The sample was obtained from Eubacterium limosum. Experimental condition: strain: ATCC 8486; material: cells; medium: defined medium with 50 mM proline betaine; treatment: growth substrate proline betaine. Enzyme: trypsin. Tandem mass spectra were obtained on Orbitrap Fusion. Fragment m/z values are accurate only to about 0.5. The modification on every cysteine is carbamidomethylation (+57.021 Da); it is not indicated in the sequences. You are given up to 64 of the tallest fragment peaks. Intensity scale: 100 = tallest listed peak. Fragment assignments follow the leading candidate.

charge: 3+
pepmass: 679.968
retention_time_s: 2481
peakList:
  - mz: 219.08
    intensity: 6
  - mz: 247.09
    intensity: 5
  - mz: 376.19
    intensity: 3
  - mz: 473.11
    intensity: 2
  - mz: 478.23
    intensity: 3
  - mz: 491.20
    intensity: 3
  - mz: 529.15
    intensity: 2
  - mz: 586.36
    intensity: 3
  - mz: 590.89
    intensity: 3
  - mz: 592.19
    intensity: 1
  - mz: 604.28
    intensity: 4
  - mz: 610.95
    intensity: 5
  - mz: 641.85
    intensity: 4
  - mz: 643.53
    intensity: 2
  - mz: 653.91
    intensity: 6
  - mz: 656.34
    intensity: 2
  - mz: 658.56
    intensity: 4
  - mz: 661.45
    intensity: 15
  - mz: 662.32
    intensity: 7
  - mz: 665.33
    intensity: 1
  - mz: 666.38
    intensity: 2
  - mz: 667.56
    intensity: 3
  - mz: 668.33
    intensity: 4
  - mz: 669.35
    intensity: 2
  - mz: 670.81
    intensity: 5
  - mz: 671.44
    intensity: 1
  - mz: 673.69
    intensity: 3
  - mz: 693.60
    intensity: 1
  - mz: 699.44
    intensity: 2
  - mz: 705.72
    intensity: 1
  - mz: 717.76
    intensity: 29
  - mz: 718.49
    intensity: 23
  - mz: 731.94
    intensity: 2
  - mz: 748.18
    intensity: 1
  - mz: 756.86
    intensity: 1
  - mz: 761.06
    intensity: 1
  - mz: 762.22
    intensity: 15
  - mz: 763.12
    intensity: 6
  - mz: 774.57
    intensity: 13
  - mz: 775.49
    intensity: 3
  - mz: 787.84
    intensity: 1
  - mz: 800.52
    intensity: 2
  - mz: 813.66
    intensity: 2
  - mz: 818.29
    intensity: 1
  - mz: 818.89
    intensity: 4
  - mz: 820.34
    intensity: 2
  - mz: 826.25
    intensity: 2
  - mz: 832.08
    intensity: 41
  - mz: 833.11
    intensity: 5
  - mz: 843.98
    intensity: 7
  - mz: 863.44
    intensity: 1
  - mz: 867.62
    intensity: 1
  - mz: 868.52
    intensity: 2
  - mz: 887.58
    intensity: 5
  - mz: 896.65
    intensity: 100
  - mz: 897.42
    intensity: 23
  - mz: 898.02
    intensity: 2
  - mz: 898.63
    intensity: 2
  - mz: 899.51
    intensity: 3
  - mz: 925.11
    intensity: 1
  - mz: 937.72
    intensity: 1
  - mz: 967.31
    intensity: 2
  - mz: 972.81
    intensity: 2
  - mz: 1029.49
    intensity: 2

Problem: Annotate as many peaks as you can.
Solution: 610.95 = y10²⁺ | 661.45 = y11²⁺ | 717.76 = y12²⁺ | 774.57 = y13²⁺ | 832.08 = y14²⁺ | 896.65 = y15²⁺ | 247.09 = b2 | 376.19 = b3 | 491.20 = b4 | 604.28 = b5 | 219.08 = a2

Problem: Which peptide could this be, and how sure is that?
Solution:
- DMEDIITYIEEMEHGGR - 99%

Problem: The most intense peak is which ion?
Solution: The ion observed at m/z 896.65 is y15²⁺. It represents the last 15 residues (EDIITYIEEMEHGGR), charge 2+.

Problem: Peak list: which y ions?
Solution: y10, y11, y12, y13, y14 and y15.

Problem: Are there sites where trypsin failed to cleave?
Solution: None present.

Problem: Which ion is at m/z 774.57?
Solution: You are looking at y13²⁺ at m/z 774.57, which corresponds to the last 13 residues (IITYIEEMEHGGR), charge 2+.